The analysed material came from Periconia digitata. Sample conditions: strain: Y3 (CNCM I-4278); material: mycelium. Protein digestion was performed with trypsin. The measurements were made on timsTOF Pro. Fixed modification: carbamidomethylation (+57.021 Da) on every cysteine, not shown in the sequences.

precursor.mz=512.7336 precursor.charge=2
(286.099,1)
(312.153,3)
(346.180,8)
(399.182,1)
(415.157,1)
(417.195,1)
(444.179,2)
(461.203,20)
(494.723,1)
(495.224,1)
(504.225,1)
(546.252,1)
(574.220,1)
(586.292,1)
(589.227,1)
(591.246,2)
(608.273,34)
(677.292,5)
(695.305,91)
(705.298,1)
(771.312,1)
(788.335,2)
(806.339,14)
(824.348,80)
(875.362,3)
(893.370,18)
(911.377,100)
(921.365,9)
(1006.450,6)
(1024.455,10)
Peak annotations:
346.180 y3 +NGR
461.203 y4 +D
608.273 y5 +F
695.305 y6 +S
824.348 y7 +E
911.377 y8 +S
417.195 b4
444.179 y4-NH3
591.246 y5-NH3
677.292 y6-H2O
806.339 y7-H2O
893.370 y8-H2O
312.153 b3-H2O
399.182 b4-H2O
546.252 b5-H2O
504.225 p-NH3^2+
1024.455 p
Proposed sequence: LSESFDNGR
Est. probability: 99%
Modifications: none | Chemical formula: C42H65N13O17 | Monoisotopic mass: 1023.4621 Da | Error: -9.3 ppm | Share of listed intensity explained: 93% | Backbone bonds with an ion: 6 of 8 | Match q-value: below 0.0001 | Protein match: Translation initiation factor 5A-like N-terminal domain-containing protein (PDIGIT_LOCUS13997, A0A9W4UTE0) | Position in protein: 484-492 | Taxon: Periconia digitata